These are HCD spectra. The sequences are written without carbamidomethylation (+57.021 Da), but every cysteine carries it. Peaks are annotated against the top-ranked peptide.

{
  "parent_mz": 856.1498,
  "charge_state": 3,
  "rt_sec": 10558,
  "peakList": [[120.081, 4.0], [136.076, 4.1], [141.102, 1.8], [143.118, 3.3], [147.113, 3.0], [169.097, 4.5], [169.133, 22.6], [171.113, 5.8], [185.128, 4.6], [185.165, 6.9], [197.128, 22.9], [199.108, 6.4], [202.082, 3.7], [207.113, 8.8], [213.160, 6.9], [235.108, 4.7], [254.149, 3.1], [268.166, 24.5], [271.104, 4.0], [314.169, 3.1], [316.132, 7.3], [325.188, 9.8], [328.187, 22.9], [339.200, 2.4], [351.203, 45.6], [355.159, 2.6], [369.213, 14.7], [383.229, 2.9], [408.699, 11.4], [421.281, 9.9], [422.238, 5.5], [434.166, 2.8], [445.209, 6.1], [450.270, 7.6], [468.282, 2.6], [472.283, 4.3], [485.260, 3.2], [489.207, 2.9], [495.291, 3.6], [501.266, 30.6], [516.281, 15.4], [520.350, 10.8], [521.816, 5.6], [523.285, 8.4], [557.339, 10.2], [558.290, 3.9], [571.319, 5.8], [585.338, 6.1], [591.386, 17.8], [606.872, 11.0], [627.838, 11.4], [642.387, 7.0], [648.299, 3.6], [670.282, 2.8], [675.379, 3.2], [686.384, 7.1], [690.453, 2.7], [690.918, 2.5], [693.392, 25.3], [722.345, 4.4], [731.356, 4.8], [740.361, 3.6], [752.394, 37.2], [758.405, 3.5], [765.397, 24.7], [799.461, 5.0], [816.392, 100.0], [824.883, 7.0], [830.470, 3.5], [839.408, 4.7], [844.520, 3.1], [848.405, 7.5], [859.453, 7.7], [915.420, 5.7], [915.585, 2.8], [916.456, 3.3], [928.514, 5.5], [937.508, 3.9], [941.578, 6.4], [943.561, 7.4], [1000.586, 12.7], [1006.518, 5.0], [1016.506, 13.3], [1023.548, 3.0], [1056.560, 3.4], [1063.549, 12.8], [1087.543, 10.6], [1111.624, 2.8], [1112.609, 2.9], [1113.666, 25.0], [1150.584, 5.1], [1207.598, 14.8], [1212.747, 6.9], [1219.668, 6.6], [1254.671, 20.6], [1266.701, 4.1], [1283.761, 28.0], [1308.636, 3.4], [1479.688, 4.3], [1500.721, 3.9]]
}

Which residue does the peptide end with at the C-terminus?
Lysine (K)

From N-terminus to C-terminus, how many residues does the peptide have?
25 residues in total.

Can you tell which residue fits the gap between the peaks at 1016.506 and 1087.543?
Spacing 71.037 -> alanine (A), residue mass 71.037.

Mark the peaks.
a2 at 143.12 | y1 at 147.11 | b2 at 171.11 | b3 at 268.17 | int(PAM[Oxidation]) at 316.13 | int(PVQ) at 325.19 | int(APVA) at 339.20 | b4-18 at 351.20 | int(PQE) at 355.16 | b4 at 369.21 | y7(2+) at 408.70 | int(PPII) at 421.28 | int(PVQP) at 422.24 | int(PVATV) at 468.28 | y4 at 501.27 | int(PPIIV) at 520.35 | int(PTPVQ) at 523.29 | int(PPIIVA) at 591.39 | y5 at 648.30 | int(PAM[Oxidation]PQE) at 670.28 | b7-18 at 675.38 | b7 at 693.39 | y7-64 at 752.39 | y7 at 816.39 | y18-18(2+) at 928.51 | b10 at 1000.59 | y9 at 1016.51 | y10-64 at 1023.55 | y10 at 1087.54 | b11 at 1113.67 | y12-64 at 1219.67 | b13 at 1283.76

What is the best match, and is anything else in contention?
VAPTPVQPPIIVAPVATVPAM[Oxidation]PQEK, strong, 95%

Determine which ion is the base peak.
For m/z 816.392, the assignment is y7: the last 7 residues (PAMPQEK), charge 1+.